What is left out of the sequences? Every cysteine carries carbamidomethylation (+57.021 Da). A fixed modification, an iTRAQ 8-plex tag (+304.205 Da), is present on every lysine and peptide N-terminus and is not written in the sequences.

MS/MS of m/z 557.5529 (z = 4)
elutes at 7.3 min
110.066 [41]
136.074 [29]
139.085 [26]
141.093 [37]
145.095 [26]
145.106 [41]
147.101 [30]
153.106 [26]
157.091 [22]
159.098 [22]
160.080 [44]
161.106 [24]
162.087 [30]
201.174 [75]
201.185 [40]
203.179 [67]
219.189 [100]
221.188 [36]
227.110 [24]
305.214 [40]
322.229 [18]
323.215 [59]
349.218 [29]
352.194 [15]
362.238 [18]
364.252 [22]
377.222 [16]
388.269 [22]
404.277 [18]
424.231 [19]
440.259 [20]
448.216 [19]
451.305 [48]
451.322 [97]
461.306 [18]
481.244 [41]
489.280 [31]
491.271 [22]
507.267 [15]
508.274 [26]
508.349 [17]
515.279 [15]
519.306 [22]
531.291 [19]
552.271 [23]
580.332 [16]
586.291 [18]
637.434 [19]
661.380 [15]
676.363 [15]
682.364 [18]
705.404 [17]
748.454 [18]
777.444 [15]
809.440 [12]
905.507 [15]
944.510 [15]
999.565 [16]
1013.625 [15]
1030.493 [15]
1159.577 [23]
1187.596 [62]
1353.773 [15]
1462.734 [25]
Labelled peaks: y1 +K at 451.322, b1 +G at 362.238, b2 +E at 491.271, b5++ +AER at 424.231, b6++ +N at 481.244, b8 +PE at 1187.596, b10 +FQ at 1462.734, y4-NH3 at 748.454, y9-NH3++ at 682.364, cleaved tag at 305.214
Hits: {"GEAERNPEFQQSVK": "confident"}
Formula: C82[13C]14H155N27[15N]2O31

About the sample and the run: The sample derives from Arachis hypogaea. Conditions of this sample: run type: fraction series; material: shell; extract: high-pH reversed-phase peptide fraction; itraq channels: mixed treatment conditions. Enzymatic digestion was performed using trypsin. Mass spectrometer used: TripleTOF 5600.